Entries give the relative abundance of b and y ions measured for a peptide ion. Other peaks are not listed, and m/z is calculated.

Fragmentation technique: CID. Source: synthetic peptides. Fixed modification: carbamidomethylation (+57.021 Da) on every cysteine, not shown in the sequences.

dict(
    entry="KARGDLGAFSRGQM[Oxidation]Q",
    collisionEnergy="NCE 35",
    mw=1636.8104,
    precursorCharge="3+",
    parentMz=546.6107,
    peaks=[(746.38, 100, "b14++"), (672.86, 58, "b13++"), (458.75, 56, "b9++"), (722.33, 37, "y6+"), (385.22, 33, "b8++"), (580.32, 24, "b11++"), (755.36, 23, "y14++"), (769.43, 22, "b8+"), (435.20, 21, "y7++"), (869.39, 18, "y7+"), (294.11, 15, "y2+"), (528.29, 14, "b5+"), (502.27, 12, "b10++"), (635.29, 11, "y5+"), (698.39, 8, "b7+"), (641.37, 8, "b6+"), (608.83, 7, "b12++"), (479.19, 7, "y4+"), (264.65, 6, "b5++"), (361.67, 5, "y6++"), (555.77, 5, "y10++"), (349.70, 4, "b7++"), (470.72, 4, "y8++"), (321.19, 4, "b6++"), (916.50, 3, "b9+"), (940.43, 2, "y8+"), (1110.54, 2, "y10+"), (356.24, 2, "b3+"), (422.17, 1, "y3+"), (613.29, 1, "y11++"), (997.45, 1, "y9+"), (719.85, 1, "y13++"), (413.26, 1, "b4+"), (318.15, 1, "y5++"), (207.13, 1, "b4++"), (1003.53, 1, "b10+"), (200.14, 1, "b2+"), (1159.63, 1, "b11+"), (1225.56, 1, "y11+")]
)

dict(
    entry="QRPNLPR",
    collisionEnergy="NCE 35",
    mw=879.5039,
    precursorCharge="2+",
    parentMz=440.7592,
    peaks=[(596.35, 100, "y5+"), (609.35, 30, "b5+"), (285.17, 23, "b2+"), (272.17, 18, "y2+"), (298.68, 15, "y5++"), (385.26, 14, "y3+"), (496.26, 14, "b4+"), (752.45, 14, "y6+"), (175.12, 13, "y1+"), (376.73, 13, "y6++"), (706.40, 12, "b6+"), (250.15, 7, "y4++"), (499.30, 6, "y4+"), (305.18, 4, "b5++")]
)

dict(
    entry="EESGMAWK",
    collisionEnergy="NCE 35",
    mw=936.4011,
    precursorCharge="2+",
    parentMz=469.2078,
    peaks=[(404.23, 100, "y3+"), (333.19, 34, "y2+"), (679.32, 25, "y6+"), (340.17, 14, "y6++"), (592.29, 14, "y5+"), (535.27, 9, "y4+"), (147.11, 8, "y1+"), (259.09, 2, "b2+"), (808.37, 1, "y7+"), (403.15, 1, "b4+"), (534.19, 1, "b5+"), (791.30, 1, "b7+"), (605.22, 1, "b6+"), (346.12, 1, "b3+")]
)

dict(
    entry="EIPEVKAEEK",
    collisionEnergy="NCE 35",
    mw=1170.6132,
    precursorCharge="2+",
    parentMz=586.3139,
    peaks=[(465.25, 100, "y8++"), (929.49, 19, "y8+"), (521.79, 8, "y9++"), (896.47, 5, "b8+"), (276.16, 4, "y2+"), (703.40, 4, "y6+"), (243.13, 2, "b2+"), (604.33, 2, "y5+"), (476.24, 2, "y4+"), (568.30, 1, "b5+"), (832.44, 1, "y7+"), (1025.52, 1, "b9+"), (469.23, 1, "b4+"), (767.43, 1, "b7+"), (513.26, 1, "b9++"), (405.20, 1, "y3+"), (416.72, 1, "y7++"), (352.20, 1, "y6++"), (448.74, 1, "b8++"), (340.19, 1, "b3+"), (696.39, 1, "b6+"), (1042.58, 1, "y9+"), (384.22, 1, "b7++")]
)

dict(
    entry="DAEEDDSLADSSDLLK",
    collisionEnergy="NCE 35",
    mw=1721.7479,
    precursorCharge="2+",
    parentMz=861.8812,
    peaks=[(848.44, 100, "y8+"), (777.40, 66, "y7+"), (768.85, 40, "y14++"), (946.36, 36, "b9+"), (662.37, 28, "y6+"), (1278.61, 26, "y12+"), (1048.55, 24, "y10+"), (961.52, 21, "y9+"), (875.33, 21, "b8+"), (1163.58, 19, "y11+"), (1576.65, 18, "b15+"), (1061.39, 17, "b10+"), (762.24, 15, "b7+"), (1407.65, 14, "y13+"), (575.34, 12, "y5+"), (560.18, 12, "b5+"), (675.21, 11, "b6+"), (1148.42, 9, "b11+"), (488.31, 8, "y4+"), (1463.57, 7, "b14+"), (804.37, 5, "y15++"), (1235.45, 5, "b12+"), (445.16, 4, "b4+"), (1350.48, 4, "b13+"), (373.28, 4, "y3+"), (704.33, 3, "y13++"), (260.20, 3, "y2+"), (316.11, 2, "b3+"), (481.26, 2, "y9++"), (424.72, 1, "y8++"), (582.29, 1, "y11++"), (1536.69, 1, "y14+")]
)

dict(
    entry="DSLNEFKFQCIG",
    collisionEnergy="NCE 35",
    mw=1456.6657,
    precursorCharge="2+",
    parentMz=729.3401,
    peaks=[(691.82, 100, "b11++"), (635.28, 62, "b10++"), (706.30, 34, "b6+"), (1109.53, 31, "b9+"), (899.44, 24, "y7+"), (752.38, 20, "y6+"), (559.24, 17, "b5+"), (834.40, 15, "b7+"), (1255.61, 14, "y10+"), (671.83, 14, "y11++"), (628.31, 13, "y10++"), (349.15, 13, "y3+"), (624.28, 12, "y5+"), (981.47, 12, "b8+"), (555.27, 12, "b9++"), (1142.53, 11, "y9+"), (1269.56, 10, "b10+"), (477.21, 9, "y4+"), (1028.49, 9, "y8+"), (571.77, 7, "y9++"), (430.19, 6, "b4+"), (316.15, 3, "b3+"), (491.24, 2, "b8++"), (450.23, 2, "y7++"), (1342.65, 1, "y11+")]
)

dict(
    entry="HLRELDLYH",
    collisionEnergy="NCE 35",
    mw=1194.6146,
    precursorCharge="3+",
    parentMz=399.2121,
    peaks=[(520.78, 100, "b8++"), (529.79, 97, "y8++"), (156.08, 88, "y1+"), (439.25, 83, "b7++"), (382.71, 77, "b6++"), (877.49, 22, "b7+"), (473.24, 18, "y7++"), (432.22, 12, "y3+"), (268.65, 10, "b4++"), (319.14, 9, "y2+"), (547.25, 8, "y4+"), (251.15, 8, "b2+"), (325.19, 6, "b5++"), (764.40, 4, "b6+"), (660.34, 4, "y5+"), (204.13, 3, "b3++"), (330.67, 2, "y5++"), (536.29, 2, "b4+"), (407.25, 2, "b3+"), (649.38, 1, "b5+"), (274.13, 1, "y4++"), (789.38, 1, "y6+"), (160.07, 1, "y2++"), (395.19, 1, "y6++")]
)

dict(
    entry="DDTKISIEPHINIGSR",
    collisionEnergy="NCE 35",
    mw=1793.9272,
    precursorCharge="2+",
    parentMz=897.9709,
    peaks=[(1222.65, 100, "y11+"), (782.94, 85, "y14++"), (1022.54, 58, "y9+"), (1335.74, 32, "y12+"), (840.46, 28, "y15++"), (1135.62, 24, "y10+"), (893.50, 24, "y8+"), (573.29, 19, "b5+"), (546.30, 17, "y5+"), (1249.64, 16, "b11+"), (773.40, 14, "b7+"), (732.42, 11, "y13++"), (659.38, 10, "y6+"), (1136.56, 10, "b10+"), (660.32, 9, "b6+"), (1476.77, 8, "b13+"), (668.37, 7, "y12++"), (796.44, 6, "y7+"), (460.20, 5, "b4+"), (432.26, 4, "y4+"), (1620.82, 4, "b15+"), (625.32, 4, "b11++"), (319.17, 3, "y3+"), (1363.69, 3, "b12+"), (810.92, 2, "b15++"), (767.40, 2, "b14++"), (682.35, 2, "b12++"), (999.50, 2, "b9+"), (902.45, 1, "b8+"), (1533.79, 1, "b14+"), (500.25, 1, "b9++"), (447.25, 1, "y8++"), (332.11, 1, "b3+"), (451.73, 1, "b8++"), (1564.88, 1, "y14+"), (568.31, 1, "y10++"), (568.78, 1, "b10++"), (262.15, 1, "y2+"), (1463.83, 1, "y13+")]
)

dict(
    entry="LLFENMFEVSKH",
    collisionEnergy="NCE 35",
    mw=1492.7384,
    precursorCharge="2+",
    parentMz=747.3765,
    peaks=[(634.29, 100, "y10++"), (991.47, 25, "y8+"), (1267.58, 21, "y10+"), (1120.51, 15, "y9+"), (690.83, 13, "y11++"), (877.42, 12, "y7+"), (1123.55, 10, "b9+"), (599.31, 9, "y5+"), (371.20, 8, "y3+"), (470.27, 8, "y4+"), (1338.68, 7, "b11+"), (560.76, 5, "y9++"), (496.24, 5, "y8++"), (1024.48, 4, "b8+"), (1210.58, 4, "b10+"), (374.24, 3, "b3+"), (617.33, 3, "b5+"), (895.44, 3, "b7+"), (227.18, 3, "b2+"), (503.29, 2, "b4+"), (284.17, 1, "y2+"), (669.84, 1, "b11++"), (439.22, 1, "y7++"), (1380.66, 1, "y11+")]
)